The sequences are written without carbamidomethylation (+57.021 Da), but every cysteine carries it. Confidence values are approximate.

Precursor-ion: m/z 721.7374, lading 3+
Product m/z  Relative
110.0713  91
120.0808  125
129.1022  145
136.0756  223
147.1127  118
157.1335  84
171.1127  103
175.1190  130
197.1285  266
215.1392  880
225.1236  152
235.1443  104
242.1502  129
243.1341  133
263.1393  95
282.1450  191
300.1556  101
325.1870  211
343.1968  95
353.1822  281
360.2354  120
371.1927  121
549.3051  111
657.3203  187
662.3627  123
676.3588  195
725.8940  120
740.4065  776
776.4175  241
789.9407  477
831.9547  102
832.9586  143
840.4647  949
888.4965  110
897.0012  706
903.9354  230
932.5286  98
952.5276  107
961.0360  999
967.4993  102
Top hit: EIGALTVGVVTRPFSFEGRK, probability 0.50; else ELGALTVGVVTRPFSFEGRK, probability 0.50
The sequence fits with Ile and with Leu.
Observed mass: 2162.190 Da
Peaks accounted for for the leading candidate: y18++ 961.0360, y15++ 840.4647, a2+ 215.1392, y13++ 740.4065, y16++ 897.0012, y14++ 789.9407, b4-H2O+ 353.1822, b3-H2O+ 282.1450, b2-H2O+ 225.1236, y1-H2O+ 129.1022, b2+ 243.1341, internal IGA 242.1502, imm F 120.0808, y11++ 662.3627, b4+ 371.1927, y3+ 360.2354, y1+ 147.1127, y16-NH3++ 888.4965, y18-NH3++ 952.5276, internal IG 171.1127, y8+ 967.4993, y15-NH3++ 831.9547, b3+ 300.1556, y17++ 932.5286, a4+ 343.1968

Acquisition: Sample species: Dehalobacter restrictus. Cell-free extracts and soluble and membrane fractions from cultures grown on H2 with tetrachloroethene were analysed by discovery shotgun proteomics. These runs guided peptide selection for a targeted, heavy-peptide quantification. The peptides result from digestion with trypsin. Instrument and fragmentation method: Orbitrap Exploris 480, HCD.